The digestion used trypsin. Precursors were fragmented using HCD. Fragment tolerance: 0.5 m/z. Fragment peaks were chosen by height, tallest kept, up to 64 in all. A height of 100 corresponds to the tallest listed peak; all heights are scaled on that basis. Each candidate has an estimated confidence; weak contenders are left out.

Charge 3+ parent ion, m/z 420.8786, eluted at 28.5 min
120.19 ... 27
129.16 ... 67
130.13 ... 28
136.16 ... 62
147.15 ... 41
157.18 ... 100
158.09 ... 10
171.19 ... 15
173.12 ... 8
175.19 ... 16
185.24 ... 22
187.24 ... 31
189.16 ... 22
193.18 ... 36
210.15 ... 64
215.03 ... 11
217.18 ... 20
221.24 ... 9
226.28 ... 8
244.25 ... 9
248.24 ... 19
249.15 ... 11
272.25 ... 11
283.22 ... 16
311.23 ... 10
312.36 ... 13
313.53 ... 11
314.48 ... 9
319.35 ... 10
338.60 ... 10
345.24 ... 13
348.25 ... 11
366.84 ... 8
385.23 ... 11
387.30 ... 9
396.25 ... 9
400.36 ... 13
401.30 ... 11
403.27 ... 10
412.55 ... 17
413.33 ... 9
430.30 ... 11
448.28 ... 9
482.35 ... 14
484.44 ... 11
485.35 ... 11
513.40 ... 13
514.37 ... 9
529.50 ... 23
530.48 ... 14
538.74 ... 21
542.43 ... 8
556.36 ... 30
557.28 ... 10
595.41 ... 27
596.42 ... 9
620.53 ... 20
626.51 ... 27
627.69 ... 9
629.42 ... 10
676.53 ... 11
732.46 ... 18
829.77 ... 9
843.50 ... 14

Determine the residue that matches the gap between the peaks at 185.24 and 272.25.
Observed difference: 87.01. Matching residue: serine (S). Residue mass: 87.03.

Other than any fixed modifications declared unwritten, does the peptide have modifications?
No reportable modification.

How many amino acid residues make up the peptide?
Length: 11 residues.

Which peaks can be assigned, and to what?
147.15	y1
248.24	y2
319.35	y3
448.28	y4
732.46	y6
366.84	y6(2+)
538.74	y9(2+)
185.24	b2
272.25	b3
129.16	y1-H2O
430.30	y4-H2O
157.18	a2
244.25	a3
595.41	y5 or y10(2+)
120.19	immonium F

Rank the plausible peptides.
ALSEQHFEATK, 99%

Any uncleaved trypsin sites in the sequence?
No site was missed.

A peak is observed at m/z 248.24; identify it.
m/z 248.24 is assigned as y2, that is, the last 2 residues (TK), charge 1+.

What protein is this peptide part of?
Transcriptional regulator (DR_1423, Q9RUG3), residues 49 to 59.